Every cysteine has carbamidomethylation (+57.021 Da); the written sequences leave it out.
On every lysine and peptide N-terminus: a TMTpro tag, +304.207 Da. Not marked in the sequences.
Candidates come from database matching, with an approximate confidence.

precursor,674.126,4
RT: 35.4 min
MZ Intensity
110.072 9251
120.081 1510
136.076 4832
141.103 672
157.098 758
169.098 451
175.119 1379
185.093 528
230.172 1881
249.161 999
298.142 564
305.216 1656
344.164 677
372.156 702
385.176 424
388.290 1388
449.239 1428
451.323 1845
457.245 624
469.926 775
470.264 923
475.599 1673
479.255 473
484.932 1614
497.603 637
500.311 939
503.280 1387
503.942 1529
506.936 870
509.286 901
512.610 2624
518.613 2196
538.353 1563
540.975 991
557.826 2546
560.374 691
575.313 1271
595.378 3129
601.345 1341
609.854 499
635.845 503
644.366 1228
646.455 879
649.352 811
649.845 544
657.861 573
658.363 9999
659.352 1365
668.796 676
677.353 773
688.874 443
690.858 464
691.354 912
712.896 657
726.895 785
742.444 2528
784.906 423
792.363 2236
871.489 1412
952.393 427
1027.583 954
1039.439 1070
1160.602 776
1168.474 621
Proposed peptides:
1. FKDDSNHTIGVEFGSK 0.99
Elemental formula: C102[13C]21H192N24[15N]6O36 | Monoisotopic mass: 2692.4642 Da | Share of listed intensity explained: 51% | Backbone bonds with an ion: 13 of 15 | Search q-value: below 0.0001 | Protein: Ras-related protein Rab-4A (Rab4a, P56371) | Location: 38-53 | Taxon: Mus musculus | Observed mass: 2692.475 Da
Labelled peaks:
451.32: y1
538.35: y2
595.38: y3
742.44: y4
871.49: y5
1027.58: y7
500.31: b3^2
557.83: b4^2
601.35: b5^2
658.36: b6^2
726.90: b7^2
484.93: b7^3
518.61: b8^3
575.31: b10^3
649.35: b6-H2O^2
649.85: b6-NH3^2
157.10: internal GV
110.07: immonium H
120.08: immonium F
305.22: whole tag

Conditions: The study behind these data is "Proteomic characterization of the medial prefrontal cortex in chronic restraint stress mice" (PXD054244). The sample is from Mus musculus. Sample details: material: medial prefrontal cortex. Protein digestion was performed with trypsin. Instrument for these spectra: Orbitrap Fusion Lumos.